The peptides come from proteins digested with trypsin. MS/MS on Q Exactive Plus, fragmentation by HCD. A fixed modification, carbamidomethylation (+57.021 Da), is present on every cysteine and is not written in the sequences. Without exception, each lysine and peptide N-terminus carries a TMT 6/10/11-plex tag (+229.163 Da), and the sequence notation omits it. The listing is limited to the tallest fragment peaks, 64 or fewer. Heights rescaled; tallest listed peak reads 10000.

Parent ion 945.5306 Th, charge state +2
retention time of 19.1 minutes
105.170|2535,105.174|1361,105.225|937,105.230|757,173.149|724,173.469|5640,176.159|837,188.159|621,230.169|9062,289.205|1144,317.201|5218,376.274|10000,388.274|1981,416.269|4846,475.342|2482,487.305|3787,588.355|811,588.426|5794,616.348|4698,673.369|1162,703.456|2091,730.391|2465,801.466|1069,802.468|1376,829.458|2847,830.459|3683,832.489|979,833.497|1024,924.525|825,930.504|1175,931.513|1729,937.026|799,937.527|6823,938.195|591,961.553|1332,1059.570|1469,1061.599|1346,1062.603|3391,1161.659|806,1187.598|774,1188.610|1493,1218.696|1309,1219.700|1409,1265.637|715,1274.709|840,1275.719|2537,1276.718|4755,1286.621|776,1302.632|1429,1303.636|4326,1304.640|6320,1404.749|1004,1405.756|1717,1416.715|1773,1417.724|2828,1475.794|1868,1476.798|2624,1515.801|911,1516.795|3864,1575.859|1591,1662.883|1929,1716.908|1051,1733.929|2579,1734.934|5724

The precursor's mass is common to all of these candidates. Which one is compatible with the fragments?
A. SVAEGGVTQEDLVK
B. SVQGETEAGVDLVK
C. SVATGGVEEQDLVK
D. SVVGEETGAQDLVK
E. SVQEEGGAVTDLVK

It is A, SVAEGGVTQEDLVK.

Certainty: very high, 99%
Interpreted peaks:
376.274 → y_1
230.169 → whole tag
588.426 → y_3
317.201 → b_1
416.269 → b_2
616.348 → b_4
487.305 → b_3
829.458 → b_7
475.342 → y_2
730.391 → b_6
703.456 → y_4
388.274 → a_2
1302.632 → b_11
1061.599 → y_7
930.504 → b_8
673.369 → b_5
289.205 → a_1
801.466 → a_7
833.497 → y_5 isotope
832.489 → y_5
1274.709 → y_10
588.355 → a_4
1187.598 → b_10